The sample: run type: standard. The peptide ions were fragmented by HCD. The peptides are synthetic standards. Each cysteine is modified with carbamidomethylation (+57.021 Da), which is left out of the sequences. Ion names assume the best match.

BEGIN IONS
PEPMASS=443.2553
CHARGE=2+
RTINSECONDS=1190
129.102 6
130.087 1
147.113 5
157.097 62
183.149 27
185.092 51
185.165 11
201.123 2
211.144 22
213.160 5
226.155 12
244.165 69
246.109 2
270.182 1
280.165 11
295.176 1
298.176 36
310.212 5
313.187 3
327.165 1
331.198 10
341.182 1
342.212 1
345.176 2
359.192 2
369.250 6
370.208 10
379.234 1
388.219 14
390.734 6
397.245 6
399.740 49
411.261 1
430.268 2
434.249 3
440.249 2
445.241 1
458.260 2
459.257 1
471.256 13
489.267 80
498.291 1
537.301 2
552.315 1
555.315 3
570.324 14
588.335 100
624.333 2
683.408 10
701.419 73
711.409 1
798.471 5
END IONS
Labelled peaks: y1 +K 147.113, y2 +P 244.165, y3 +S 331.198, y4 +G 388.219, y5 +T 489.267, y6 +V 588.335, y7 +L 701.419, y8 +P 798.471, y8²⁺ 399.740, b2 +SP 185.092, b3 +L 298.176, b4 +V 397.245, b5 +T 498.291, b6 +G 555.315, y1-H2O 129.102, y1-NH3 130.087, y2-H2O 226.155, y3-H2O 313.187, y4-H2O 370.208, y5-H2O 471.256, y6-H2O 570.324, y7-H2O 683.408, y7-H2O²⁺ 342.212, y8-H2O²⁺ 390.734, b3-H2O 280.165, b4-H2O 379.234, b6-H2O 537.301, b7-H2O 624.333, a2 157.097, a3 270.182, a4 369.250, p-H2O²⁺ 434.249, internal PL-CO 183.149, internal LV-CO 185.165, internal VT 201.123, internal PL 211.144, internal LV 213.160, internal TGS 246.109, internal PLV 310.212, internal VTGS 345.176, internal PLVT 411.261
ID: SPLVTGSPK (0.99)
Molecular formula: C39H68N10O13 | Error: -0.8 ppm | Measured neutral mass: 884.496 Da | Residues whose order the peaks leave open: none